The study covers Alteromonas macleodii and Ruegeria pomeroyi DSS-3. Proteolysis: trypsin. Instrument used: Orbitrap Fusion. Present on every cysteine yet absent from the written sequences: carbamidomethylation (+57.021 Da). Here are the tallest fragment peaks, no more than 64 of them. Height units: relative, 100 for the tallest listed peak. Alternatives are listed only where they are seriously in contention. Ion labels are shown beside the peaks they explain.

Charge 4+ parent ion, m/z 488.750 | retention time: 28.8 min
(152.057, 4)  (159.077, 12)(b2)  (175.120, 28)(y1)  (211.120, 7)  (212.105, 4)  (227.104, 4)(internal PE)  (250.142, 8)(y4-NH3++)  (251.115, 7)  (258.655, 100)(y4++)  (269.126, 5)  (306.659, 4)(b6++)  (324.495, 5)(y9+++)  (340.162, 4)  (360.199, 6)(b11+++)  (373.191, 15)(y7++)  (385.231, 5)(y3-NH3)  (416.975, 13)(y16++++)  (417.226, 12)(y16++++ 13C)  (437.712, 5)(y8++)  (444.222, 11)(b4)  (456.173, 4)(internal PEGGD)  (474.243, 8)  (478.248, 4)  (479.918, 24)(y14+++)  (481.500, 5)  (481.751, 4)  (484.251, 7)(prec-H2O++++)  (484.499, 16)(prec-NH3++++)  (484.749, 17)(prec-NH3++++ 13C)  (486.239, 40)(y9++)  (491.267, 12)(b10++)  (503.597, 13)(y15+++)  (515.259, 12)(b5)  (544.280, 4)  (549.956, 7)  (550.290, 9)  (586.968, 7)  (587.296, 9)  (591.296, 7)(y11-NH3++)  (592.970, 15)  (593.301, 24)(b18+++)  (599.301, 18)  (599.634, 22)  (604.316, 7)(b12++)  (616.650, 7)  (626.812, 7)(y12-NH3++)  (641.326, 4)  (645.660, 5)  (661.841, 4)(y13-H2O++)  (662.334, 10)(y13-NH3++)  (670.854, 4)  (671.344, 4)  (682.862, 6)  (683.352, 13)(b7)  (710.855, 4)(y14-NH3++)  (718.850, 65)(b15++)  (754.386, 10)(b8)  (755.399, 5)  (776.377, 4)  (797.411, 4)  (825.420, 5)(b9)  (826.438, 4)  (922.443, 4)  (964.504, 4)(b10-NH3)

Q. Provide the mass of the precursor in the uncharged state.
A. Using (m/z − 1.00728) × 4, the mass is 1950.971 Da.

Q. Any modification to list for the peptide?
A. None to report.

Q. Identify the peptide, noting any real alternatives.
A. SAERAPAAARPEGGDNARR
Reliability: firm